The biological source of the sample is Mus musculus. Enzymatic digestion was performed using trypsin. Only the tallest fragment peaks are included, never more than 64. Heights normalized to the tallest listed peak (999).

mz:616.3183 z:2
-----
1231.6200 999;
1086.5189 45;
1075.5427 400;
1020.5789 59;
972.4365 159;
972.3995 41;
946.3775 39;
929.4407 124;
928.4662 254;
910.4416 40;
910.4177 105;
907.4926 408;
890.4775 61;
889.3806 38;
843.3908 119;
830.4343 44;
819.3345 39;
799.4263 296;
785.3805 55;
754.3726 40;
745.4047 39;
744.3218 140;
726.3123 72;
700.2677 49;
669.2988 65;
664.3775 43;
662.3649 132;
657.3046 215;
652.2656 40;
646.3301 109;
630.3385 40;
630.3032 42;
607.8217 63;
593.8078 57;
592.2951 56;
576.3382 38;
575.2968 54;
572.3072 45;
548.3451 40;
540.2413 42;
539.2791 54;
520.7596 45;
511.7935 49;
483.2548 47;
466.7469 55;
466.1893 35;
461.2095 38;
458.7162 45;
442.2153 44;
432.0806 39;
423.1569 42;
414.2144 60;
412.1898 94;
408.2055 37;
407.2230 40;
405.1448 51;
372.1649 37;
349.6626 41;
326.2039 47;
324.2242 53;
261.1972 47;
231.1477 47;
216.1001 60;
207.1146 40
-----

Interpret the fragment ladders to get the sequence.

Neutral precursor mass: 1230.622 Da, from m/z 616.3183 at charge 2+.

y series, read from the C-terminus, starting from water plus a proton (19.018):
y(n) 662.3649: +643.3471 = a gap, left open
y(n) 799.4263: +137.0614 = H
y(n) 928.4662: +129.0399 = E
y(n) 1075.5427: +147.0765 = F
Gap between the last y ion and the whole peptide (MH+): 156.09 = V with the terminal +57.02

b ions read from the N-terminal end; the starting point is a proton (1.007):
b(n) 657.3046: +656.2973 = a gap, left open
b(n) 744.3218: +87.0172 = S
b(n) 843.3908: +99.0690 = V
b(n) 972.4365: +129.0457 = E
From: last b ion; to: whole peptide (MH+ - H2O); difference: 241.18 = a mass that would fit K + L/I

Joining the ladders at b 657.3046 and y 662.3649: 87.03 = S

From these steps alone: (cam)-VFEHSSVE[gap 241.18].

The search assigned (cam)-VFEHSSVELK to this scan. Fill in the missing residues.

241.18 Da is LK, whose residues add up to 241.179.
Total: 1230.624 Da calculated, 1230.622 Da from the precursor.

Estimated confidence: 85%
Interpreted peaks: 657.3046 b5; 662.3649 y6; 726.3123 b6-H2O; 744.3218 b6; 799.4263 y7; 843.3908 b7; 910.4416 y8-H2O; 928.4662 y8; 972.4365 b8; 1075.5427 y9; 1231.6200 precursor